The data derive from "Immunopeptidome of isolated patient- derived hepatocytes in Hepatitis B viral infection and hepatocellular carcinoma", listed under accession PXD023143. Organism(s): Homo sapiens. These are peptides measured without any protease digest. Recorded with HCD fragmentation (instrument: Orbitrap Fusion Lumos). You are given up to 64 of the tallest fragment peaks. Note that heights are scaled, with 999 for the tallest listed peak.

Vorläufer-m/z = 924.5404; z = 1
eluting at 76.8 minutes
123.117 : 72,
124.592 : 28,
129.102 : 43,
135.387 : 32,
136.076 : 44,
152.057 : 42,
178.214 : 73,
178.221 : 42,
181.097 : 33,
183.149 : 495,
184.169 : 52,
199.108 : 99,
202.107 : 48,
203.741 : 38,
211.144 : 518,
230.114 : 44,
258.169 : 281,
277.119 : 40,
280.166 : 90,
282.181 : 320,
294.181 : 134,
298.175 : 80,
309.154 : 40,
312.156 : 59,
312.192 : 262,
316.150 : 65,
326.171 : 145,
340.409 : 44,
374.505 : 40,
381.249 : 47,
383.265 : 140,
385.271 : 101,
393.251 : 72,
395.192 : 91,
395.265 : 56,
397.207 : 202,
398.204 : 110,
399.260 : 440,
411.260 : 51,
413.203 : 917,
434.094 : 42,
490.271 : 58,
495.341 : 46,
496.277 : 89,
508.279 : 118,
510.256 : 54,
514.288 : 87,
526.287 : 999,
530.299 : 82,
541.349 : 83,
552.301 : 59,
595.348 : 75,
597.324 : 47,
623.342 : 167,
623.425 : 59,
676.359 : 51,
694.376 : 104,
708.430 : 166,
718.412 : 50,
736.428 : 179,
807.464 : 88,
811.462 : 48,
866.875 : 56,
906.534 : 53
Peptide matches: {"LPTVDPIAV": 0.99}
Modified residues: none | Calculated mass: 923.5328 Da | Precursor error: +0.4 ppm | Bonds covered: 8 of 8 | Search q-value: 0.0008 | Stretches of unproven order: none
Matched peaks:
int. PT-H2O	181.10
a2	183.15
int. PT	199.11
b2	211.14
int. PTV-H2O	280.17
int. PIA	282.18
int. PTV	298.18
int. VDP	312.16
b3	312.19
int. TVD	316.15
int. DPI	326.17
y4-H2O	381.25
a4	383.27
b4-H2O	393.25
int. DPIA	397.21
y4	399.26
b4	411.26
int. PTVD	413.20
y5-H2O	496.28
b5-H2O	508.28
int. PTVDP	510.26
y5	514.29
b5	526.29
y6-H2O	595.35
b6	623.34
a7	708.43
b7-H2O	718.41
b7	736.43
b8	807.46
y8	811.46
precursor-H2O	906.53